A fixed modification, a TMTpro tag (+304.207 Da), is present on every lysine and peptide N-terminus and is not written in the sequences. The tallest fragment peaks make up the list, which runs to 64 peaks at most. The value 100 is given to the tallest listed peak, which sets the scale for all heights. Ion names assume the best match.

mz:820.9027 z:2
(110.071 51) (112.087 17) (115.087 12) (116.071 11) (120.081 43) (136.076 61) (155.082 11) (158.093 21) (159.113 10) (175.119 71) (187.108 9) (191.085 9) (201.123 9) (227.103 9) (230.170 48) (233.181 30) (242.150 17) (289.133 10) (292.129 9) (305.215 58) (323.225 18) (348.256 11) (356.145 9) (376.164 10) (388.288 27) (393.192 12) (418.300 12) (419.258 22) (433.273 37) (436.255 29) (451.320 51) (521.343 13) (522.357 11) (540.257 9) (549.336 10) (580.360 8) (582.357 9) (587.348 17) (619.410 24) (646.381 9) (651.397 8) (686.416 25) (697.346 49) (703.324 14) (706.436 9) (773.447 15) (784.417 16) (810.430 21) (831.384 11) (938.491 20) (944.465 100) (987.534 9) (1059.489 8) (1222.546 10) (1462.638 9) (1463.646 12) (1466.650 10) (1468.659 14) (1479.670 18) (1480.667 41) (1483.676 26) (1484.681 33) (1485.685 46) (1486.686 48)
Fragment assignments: 175.119 = y1 +R | 393.192 = y3 +SM | 540.257 = y4 +F | 703.324 = y5 +Y | 831.384 = y6 +Q | 944.465 = y7 +I | 1059.489 = y8 +D | 1222.546 = y9 +Y | 419.258 = b1 +N | 697.346 = b3 +YD | 810.430 = b4 +I | 938.491 = b5 +Q | 158.093 = y1-NH3 | 289.133 = y2-NH3 | 376.164 = y3-NH3 | 112.087 = imm(R-NH3) | 120.081 = imm(F) | 136.076 = imm(Y) | 305.215 = cleaved tag
First choice: NYDIQYFSMR (firm, 99%)
Modifications: only the fixed ones
Theoretical neutral mass: 1639.7989 Da
Precursor error: -4.9 ppm
Cleavages seen: 8 of 9
From protein: Arginase-2, mitochondrial (ARG2, P78540)
Location: 211-220
Precursor neutral mass: 1639.791 Da
Order not fixed by the main ion series: S8-M9

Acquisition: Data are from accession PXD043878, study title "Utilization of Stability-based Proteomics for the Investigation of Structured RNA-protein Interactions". The sample analysed here came from Homo sapiens. Conditions of this sample: strain: LNCaP; material: nuclear lysate. The digestion used trypsin. Instrument and fragmentation method: Orbitrap Exploris 480, HCD.